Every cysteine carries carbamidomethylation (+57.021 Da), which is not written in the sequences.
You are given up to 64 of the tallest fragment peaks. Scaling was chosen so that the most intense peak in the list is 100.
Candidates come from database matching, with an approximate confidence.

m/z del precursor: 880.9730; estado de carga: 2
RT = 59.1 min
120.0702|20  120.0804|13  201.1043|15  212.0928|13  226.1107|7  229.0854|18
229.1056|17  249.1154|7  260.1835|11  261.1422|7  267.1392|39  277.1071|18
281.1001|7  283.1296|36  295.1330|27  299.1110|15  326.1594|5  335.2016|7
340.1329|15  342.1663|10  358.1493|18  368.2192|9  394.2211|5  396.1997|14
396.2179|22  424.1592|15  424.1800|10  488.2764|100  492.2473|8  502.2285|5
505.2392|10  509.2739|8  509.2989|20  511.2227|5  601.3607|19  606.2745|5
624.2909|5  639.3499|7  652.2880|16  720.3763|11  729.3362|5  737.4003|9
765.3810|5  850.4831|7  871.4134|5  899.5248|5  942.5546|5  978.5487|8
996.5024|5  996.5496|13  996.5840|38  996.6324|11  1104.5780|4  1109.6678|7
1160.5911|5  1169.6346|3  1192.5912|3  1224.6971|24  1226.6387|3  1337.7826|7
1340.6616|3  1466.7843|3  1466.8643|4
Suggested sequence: FFELDIPNALIPMIK
Conf.: 90%
Elemental formula: C85H133N17O21S
Calculated mass: 1759.9583 Da
Mass error: -15.2 ppm
Share of listed intensity explained: 19%
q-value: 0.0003
Assigned peaks: 601.3607: y5 | 899.5248: y8 | 996.5840: y9 | 1109.6678: y10 | 1224.6971: y11 | 1337.7826: y12 | 424.1800: b3 | 652.2880: b5 | 765.3810: b6 | 1160.5911: b10 | 120.0804: imm(F)

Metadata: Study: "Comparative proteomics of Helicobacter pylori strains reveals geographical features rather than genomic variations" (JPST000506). Sample details: organism: Helicobacter pylori. enzyme=trypsin.